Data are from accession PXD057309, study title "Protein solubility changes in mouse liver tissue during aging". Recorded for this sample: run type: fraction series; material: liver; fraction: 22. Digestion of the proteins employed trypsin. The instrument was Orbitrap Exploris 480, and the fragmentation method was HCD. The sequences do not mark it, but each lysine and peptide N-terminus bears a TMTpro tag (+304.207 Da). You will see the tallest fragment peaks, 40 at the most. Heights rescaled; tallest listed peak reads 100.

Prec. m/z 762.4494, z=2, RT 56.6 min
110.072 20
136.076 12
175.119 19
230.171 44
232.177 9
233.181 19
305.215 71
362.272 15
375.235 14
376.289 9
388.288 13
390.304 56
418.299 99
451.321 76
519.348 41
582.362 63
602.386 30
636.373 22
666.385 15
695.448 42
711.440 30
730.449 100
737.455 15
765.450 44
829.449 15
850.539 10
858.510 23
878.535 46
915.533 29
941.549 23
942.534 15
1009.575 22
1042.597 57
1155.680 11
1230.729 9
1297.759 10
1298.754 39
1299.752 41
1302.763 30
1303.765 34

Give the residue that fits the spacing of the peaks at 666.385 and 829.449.
The residue mass of tyrosine (Y) is 163.063, which matches the gap of 163.064.

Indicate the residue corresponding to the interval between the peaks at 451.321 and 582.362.
The distance between the peaks is 131.041, which fits the residue mass of methionine (M), 131.040.

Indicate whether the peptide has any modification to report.
Affirmative: oxidation on M3.

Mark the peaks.
ion	m/z
y1+ +K	451.32
y2+ +M	582.36
y3+ +L	695.45
y4+ +Y	858.51
b1+ +I	418.30
b2+ +T	519.35
b3+ +M[Oxidation]	666.39
b4+ +Y	829.45
b5+ +L	942.53
y5-CH4SO+	941.55
y6-CH4SO+	1042.60
b3-CH4SO+	602.39
b4-CH4SO+	765.45
b5-CH4SO+	878.54
b6-CH4SO+	1009.58
a1+	390.30
prec-CH4SO++	730.45
Y immonium	136.08
tag ion	305.22

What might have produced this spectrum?
* ITM[Oxidation]YLMK, confident, 99%

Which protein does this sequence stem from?
Sulfide:quinone oxidoreductase, mitochondrial (Sqor, Q9R112), residues 412 to 418.